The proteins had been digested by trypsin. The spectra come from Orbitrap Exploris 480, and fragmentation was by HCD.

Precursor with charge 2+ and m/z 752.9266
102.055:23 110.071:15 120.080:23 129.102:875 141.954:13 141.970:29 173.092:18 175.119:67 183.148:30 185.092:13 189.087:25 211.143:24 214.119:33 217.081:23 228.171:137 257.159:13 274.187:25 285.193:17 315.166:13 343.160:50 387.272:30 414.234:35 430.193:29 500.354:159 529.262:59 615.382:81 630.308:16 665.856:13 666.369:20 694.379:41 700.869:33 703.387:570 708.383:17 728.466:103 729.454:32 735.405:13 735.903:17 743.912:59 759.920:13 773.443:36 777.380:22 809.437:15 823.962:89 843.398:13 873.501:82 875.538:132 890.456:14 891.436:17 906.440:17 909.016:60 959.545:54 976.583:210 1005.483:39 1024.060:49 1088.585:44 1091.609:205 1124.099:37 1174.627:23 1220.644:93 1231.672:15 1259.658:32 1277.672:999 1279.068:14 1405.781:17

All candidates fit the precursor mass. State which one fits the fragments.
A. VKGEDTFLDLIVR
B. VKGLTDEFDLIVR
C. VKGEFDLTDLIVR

VKGEDTFLDLIVR, choice A. How many b and y ions match? 21 for A, 15 for B and 17 for C.

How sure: 0.99
Peak identities:
  102.055 Imm-E
  120.080 Imm-F
  175.119 y1
  189.087 internal DT-CO
  211.143 b2-NH3
  217.081 internal DT
  228.171 b2
  257.159 y2-NH3
  274.187 y2
  285.193 b3
  315.166 internal KGE
  387.272 y3
  414.234 b4
  430.193 internal KGED
  500.354 y4
  529.262 b5
  615.382 y5
  630.308 b6
  694.379 y12-H2O 2+
  703.387 y12 2+
  728.466 y6
  743.912 parent-H2O 2+
  777.380 b7
  875.538 y7
  890.456 b8
  959.545 y8-NH3
  976.583 y8
  1005.483 b9
  1091.609 y9
  1220.644 y10
  1259.658 y11-H2O
  1277.672 y11
  1405.781 y12